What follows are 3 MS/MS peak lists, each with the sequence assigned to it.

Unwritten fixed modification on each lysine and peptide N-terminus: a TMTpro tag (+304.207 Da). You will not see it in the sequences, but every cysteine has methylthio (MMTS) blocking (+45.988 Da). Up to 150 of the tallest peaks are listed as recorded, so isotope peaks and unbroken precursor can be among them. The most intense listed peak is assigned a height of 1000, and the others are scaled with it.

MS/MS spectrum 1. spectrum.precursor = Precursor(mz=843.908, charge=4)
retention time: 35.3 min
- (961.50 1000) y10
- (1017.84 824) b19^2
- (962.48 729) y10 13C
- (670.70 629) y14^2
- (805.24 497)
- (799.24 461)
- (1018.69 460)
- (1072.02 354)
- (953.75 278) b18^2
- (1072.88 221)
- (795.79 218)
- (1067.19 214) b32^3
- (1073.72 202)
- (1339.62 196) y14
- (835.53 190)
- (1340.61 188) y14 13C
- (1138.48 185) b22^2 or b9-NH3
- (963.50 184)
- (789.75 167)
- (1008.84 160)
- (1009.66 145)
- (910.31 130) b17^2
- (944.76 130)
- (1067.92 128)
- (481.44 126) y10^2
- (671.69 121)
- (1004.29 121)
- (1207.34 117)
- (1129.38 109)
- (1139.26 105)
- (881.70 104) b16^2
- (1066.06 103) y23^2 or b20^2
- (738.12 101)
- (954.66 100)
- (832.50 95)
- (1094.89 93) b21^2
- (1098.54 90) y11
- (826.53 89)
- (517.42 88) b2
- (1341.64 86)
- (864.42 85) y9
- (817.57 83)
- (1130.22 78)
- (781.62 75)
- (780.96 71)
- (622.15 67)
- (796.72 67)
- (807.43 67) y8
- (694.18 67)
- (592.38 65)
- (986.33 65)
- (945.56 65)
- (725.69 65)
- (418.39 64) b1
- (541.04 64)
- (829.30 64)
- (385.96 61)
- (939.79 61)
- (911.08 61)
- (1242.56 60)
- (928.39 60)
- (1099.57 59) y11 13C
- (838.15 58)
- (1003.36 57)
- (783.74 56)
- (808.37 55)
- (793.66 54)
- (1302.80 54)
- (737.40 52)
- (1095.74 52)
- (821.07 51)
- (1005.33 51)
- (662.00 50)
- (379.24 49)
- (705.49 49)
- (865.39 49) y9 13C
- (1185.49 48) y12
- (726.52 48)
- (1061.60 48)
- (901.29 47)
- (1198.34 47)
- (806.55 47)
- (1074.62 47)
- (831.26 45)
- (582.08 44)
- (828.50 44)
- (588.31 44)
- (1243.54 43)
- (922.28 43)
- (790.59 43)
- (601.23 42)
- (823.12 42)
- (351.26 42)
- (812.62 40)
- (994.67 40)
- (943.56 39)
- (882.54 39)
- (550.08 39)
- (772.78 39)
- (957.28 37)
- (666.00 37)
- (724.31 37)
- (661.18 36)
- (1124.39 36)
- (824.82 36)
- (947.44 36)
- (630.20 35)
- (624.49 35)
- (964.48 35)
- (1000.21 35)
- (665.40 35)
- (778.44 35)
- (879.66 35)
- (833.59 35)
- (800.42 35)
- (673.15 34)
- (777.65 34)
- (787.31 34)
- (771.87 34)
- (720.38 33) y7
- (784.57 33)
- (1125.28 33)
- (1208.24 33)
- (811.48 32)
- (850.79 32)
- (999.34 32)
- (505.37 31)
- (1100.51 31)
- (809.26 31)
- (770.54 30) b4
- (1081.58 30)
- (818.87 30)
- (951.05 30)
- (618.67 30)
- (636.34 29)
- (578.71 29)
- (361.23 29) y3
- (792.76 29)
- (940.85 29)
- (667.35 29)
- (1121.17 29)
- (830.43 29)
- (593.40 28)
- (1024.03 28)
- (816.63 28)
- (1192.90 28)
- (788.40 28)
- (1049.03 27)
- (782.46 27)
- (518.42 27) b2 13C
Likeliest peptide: LVPRPGSGSSSGSSNSGSQPGSHPGSQSGSGER
Reliability: very strong, 99%
Could also be: none in contention
Monoisotopic mass: 3371.6011 Da | Bond coverage: 15 of 32 | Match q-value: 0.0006 | Taxon: Homo sapiens | Order not fixed by the main ion series: P3-R4, P5-S16, P20-G21, Q27-S30, G31-E32

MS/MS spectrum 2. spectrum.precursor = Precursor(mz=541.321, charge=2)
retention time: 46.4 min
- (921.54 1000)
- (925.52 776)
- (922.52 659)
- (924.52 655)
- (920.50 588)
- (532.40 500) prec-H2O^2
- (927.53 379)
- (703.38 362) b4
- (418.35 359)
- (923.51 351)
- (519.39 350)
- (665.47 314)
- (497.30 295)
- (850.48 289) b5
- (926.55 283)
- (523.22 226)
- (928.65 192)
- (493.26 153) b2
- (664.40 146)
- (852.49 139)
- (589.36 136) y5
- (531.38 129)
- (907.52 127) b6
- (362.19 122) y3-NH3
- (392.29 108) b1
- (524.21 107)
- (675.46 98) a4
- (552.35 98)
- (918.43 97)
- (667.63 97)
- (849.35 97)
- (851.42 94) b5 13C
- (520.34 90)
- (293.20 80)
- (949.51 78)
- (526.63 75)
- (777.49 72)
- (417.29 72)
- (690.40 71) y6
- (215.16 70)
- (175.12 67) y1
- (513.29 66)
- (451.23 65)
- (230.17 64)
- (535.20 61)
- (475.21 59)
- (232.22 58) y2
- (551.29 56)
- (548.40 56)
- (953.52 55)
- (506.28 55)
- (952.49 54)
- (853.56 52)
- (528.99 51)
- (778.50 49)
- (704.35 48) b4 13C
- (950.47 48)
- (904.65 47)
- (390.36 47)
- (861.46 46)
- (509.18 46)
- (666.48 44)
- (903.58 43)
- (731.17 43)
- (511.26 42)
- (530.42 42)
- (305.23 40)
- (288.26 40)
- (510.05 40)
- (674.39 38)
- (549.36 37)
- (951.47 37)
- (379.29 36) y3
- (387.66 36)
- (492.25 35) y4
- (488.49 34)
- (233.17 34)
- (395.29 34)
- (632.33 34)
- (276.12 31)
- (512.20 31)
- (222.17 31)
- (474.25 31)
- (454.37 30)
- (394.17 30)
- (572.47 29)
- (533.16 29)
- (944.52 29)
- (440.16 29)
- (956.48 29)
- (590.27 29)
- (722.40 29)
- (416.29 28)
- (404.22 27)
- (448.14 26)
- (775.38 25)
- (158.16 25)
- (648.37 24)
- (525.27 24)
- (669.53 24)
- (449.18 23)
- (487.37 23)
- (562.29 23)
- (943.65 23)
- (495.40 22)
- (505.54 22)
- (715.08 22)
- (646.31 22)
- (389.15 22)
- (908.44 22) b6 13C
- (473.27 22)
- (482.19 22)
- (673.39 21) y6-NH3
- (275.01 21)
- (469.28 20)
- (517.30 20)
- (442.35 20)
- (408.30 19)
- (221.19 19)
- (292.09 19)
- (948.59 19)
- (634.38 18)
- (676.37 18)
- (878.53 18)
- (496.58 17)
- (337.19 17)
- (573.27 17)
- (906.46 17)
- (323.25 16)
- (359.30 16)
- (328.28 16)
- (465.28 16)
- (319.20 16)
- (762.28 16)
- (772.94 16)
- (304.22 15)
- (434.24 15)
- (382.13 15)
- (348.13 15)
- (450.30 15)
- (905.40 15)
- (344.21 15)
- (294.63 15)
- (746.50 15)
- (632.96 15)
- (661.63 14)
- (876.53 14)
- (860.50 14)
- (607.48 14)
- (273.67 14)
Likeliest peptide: STPLFGR
Reliability: strong, 90%
Could also be: none in contention
Monoisotopic mass: 1080.6252 Da | Bond coverage: 6 of 6 | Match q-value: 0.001 | Taxon: Homo sapiens | Order not fixed by the main ion series: none

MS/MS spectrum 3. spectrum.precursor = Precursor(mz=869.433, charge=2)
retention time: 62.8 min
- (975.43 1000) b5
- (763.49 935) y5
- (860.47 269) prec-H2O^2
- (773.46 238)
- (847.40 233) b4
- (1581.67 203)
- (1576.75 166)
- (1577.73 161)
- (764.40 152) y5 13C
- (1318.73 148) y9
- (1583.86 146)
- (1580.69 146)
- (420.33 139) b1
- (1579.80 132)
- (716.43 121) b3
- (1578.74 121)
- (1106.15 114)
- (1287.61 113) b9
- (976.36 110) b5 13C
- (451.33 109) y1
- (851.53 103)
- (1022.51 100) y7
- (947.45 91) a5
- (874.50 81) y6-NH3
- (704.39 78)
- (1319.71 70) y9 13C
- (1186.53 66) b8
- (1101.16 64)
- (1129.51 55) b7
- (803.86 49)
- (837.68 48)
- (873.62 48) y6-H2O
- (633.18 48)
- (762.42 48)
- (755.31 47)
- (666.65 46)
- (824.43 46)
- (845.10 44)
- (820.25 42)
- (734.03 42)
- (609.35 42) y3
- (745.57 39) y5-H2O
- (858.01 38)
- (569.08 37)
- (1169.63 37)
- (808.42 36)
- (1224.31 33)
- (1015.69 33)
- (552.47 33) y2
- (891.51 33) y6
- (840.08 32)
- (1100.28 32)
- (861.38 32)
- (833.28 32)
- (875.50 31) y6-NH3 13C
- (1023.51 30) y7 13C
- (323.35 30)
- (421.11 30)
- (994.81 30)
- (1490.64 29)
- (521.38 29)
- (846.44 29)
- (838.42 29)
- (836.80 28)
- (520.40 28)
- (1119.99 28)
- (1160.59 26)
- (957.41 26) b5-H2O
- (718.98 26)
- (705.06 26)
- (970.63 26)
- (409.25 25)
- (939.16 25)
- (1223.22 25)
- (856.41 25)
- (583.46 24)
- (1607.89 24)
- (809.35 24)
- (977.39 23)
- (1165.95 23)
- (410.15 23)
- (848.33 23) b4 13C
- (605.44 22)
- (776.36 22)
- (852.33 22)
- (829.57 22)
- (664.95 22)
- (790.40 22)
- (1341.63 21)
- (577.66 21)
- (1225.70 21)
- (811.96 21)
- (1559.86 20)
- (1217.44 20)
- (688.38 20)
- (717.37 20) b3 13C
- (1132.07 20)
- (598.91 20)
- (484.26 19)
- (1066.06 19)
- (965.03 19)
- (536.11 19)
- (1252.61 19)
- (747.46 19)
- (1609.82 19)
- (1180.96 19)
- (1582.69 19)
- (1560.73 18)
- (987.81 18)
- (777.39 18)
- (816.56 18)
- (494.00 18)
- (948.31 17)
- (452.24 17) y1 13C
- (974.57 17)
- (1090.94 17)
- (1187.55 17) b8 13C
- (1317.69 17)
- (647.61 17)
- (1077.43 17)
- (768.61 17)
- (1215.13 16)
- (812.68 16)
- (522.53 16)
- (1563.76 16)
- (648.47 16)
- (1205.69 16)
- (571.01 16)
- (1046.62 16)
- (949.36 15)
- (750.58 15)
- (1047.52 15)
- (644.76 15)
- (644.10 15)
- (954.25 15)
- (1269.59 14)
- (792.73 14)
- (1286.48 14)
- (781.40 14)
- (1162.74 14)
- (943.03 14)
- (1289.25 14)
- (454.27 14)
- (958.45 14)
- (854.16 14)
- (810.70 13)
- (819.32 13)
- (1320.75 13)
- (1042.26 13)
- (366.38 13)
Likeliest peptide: DCFMQPGGTK
Reliability: very strong, 99%
Could also be: none in contention
Monoisotopic mass: 1736.8545 Da | Bond coverage: 7 of 9 | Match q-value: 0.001 | Taxon: Homo sapiens | Order not fixed by the main ion series: C2-F3, P6-G7

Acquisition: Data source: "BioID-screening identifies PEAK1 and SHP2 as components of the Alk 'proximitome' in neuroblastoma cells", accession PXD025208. Species of origin: Homo sapiens. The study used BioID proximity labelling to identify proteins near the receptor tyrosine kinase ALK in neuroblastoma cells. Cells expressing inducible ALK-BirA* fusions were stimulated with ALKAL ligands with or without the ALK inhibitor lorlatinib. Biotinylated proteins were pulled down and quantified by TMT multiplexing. Streptavidin pull-down of biotinylated proteins, on-bead LysC/trypsin digestion, TMTpro 16-plex labelling, high-pH reversed-phase fractionation into 5 fractions; nanoLC C18 on Orbitrap Fusion Lumos, SPS-MS3 reporter quantitation. Conditions of this sample: strain: neuroblastoma cell line expressing inducible ALK-BirA*; material: cells; extract: streptavidin pull-down of biotinylated proteins. Protein digestion was performed with trypsin. The instrument in this experiment was Orbitrap Fusion Lumos; ions were fragmented by CID. Fragments were measured at unit resolution, so match them within 0.5 m/z.